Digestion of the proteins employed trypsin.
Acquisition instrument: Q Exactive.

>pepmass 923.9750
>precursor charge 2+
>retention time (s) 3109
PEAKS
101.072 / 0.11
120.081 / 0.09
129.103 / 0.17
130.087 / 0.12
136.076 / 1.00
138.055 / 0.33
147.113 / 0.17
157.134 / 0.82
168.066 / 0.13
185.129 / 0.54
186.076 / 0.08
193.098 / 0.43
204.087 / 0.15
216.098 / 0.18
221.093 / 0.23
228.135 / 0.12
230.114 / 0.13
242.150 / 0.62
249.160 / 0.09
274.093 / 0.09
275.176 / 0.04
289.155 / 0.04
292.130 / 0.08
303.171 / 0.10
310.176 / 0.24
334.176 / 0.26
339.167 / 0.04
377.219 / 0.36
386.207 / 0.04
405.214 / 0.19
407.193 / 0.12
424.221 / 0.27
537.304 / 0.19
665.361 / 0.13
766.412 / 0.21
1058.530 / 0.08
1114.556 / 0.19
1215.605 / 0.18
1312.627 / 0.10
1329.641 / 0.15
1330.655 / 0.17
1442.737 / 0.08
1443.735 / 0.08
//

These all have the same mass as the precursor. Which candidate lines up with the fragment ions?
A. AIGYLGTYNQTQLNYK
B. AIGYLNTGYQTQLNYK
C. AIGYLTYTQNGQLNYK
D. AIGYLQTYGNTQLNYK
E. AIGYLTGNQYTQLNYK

Best fit: B

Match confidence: 99%
Peak assignments:
147.113 y1
310.176 y2
424.221 y3
537.304 y4
665.361 y5
766.412 y6
1114.556 y9
1215.605 y10
1329.641 y11
1442.737 y12
185.129 b2
242.150 b3
405.214 b4
129.103 y1-H2O
130.087 y1-NH3
407.193 y3-NH3
1312.627 y11-NH3
157.134 a2
377.219 a4
193.098 internal GY-CO
216.098 internal NT
221.093 internal GY
228.135 internal LN
230.114 internal QT
292.130 internal YQ
334.176 internal IGY
386.207 internal LNTG
101.072 Q immonium
136.076 Y immonium
1330.655 y11 isotope
1443.735 y12 isotope